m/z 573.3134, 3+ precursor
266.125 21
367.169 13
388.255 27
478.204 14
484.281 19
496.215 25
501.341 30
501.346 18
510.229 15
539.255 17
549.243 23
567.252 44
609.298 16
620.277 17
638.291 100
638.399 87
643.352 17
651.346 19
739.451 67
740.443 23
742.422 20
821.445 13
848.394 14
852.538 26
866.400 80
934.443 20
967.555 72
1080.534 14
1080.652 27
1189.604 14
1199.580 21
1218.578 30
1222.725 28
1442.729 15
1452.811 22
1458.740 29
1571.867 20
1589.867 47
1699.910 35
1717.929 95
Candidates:
- AGHTEAAIDLTHLAGLK 0.99
Theoretical neutral mass: 1716.9159 Da
Precursor error: +1.4 ppm
Bond coverage: 13 of 16
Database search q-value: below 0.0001
Protein's organism: Chryseobacterium nematophagum
Observed mass: 1716.918 Da
Identified fragments:
638.291 → b7
1717.929 → precursor
638.399 → y6
866.400 → b9
967.555 → y9
739.451 → y7
1589.867 → y15
567.252 → b6
501.341 → y5
1458.740 → b15
1222.725 → y12
388.255 → y4
1080.652 → y10
852.538 → y8
496.215 → b5
549.243 → b6-H2O
1452.811 → y14
1199.580 → b12-H2O
266.125 → b3
1571.867 → y15-H2O
484.281 → y9^2
539.255 → a6
620.277 → b7-H2O
609.298 → b12^2
1080.534 → b11
478.204 → b5-H2O
848.394 → b9-H2O
367.169 → b4

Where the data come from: The sample was taken from Chryseobacterium nematophagum. The proteins had been digested by trypsin. Data were collected on timsTOF HT.